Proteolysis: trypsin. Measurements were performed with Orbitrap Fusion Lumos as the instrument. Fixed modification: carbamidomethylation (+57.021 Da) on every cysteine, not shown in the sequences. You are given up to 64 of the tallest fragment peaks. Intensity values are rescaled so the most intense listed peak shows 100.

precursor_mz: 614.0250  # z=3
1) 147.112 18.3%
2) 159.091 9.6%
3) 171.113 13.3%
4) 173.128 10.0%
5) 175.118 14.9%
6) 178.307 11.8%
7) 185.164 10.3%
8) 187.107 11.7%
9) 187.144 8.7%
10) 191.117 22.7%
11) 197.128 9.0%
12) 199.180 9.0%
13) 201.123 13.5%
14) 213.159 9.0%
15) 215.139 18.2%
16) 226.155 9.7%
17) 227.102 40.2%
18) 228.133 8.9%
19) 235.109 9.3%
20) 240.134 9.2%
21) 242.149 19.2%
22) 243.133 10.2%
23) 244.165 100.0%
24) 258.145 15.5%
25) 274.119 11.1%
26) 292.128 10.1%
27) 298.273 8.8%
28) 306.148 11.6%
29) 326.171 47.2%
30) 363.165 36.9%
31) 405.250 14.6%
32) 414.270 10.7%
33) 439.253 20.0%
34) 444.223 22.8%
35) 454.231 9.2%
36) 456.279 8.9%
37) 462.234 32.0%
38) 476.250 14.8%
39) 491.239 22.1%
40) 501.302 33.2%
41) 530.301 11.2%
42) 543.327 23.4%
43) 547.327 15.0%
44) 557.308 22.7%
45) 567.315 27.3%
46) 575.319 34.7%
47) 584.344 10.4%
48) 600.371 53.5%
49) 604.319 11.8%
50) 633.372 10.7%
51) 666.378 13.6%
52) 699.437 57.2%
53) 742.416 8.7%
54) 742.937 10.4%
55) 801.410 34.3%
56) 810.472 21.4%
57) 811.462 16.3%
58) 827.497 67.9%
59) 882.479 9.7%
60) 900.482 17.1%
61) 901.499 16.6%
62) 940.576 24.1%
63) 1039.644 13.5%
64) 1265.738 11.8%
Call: IGSFAVPEVIQVVSGLPK [confident]
Formula: C86H142N20O24
Intensity explained: 72%
Bonds covered: 13 of 17
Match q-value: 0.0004
Order not shown by the fragments: I1-G2, F4-A5, P7-E8, G15-L16
Fragment ions:
1) 147.112 18.3% y1
2) 159.091 9.6% unassigned
3) 171.113 13.3% b2
4) 173.128 10.0% unassigned
5) 175.118 14.9% unassigned
6) 178.307 11.8% unassigned
7) 185.164 10.3% int(VI-CO)
8) 187.107 11.7% int(VS)
9) 187.144 8.7% unassigned
10) 191.117 22.7% unassigned
11) 197.128 9.0% int(VP)
12) 199.180 9.0% unassigned
13) 201.123 13.5% unassigned
14) 213.159 9.0% int(VI)
15) 215.139 18.2% unassigned
16) 226.155 9.7% y2-H2O
17) 227.102 40.2% int(PE)
18) 228.133 8.9% int(QV)
19) 235.109 9.3% int(SF)
20) 240.134 9.2% b3-H2O
21) 242.149 19.2% y5-H2O(2+)
22) 243.133 10.2% unassigned
23) 244.165 100.0% y2
24) 258.145 15.5% b3
25) 274.119 11.1% int(GSF-H2O)
26) 292.128 10.1% int(GSF)
27) 298.273 8.8% unassigned
28) 306.148 11.6% unassigned
29) 326.171 47.2% int(VPE)
30) 363.165 36.9% int(GSFA)
31) 405.250 14.6% y8-H2O(2+)
32) 414.270 10.7% y4
33) 439.253 20.0% int(PEVI)
34) 444.223 22.8% unassigned
35) 454.231 9.2% unassigned
36) 456.279 8.9% unassigned
37) 462.234 32.0% unassigned
38) 476.250 14.8% b5
39) 491.239 22.1% unassigned
40) 501.302 33.2% y5
41) 530.301 11.2% unassigned
42) 543.327 23.4% unassigned
43) 547.327 15.0% a6
44) 557.308 22.7% b6-H2O
45) 567.315 27.3% int(PEVIQ)
46) 575.319 34.7% b6
47) 584.344 10.4% unassigned
48) 600.371 53.5% y6
49) 604.319 11.8% unassigned
50) 633.372 10.7% y12(2+)
51) 666.378 13.6% int(PEVIQV)
52) 699.437 57.2% y7
53) 742.416 8.7% unassigned
54) 742.937 10.4% unassigned
55) 801.410 34.3% b8
56) 810.472 21.4% y8-NH3
57) 811.462 16.3% unassigned
58) 827.497 67.9% y8
59) 882.479 9.7% b9-H2O
60) 900.482 17.1% b9
61) 901.499 16.6% unassigned
62) 940.576 24.1% y9
63) 1039.644 13.5% y10
64) 1265.738 11.8% y12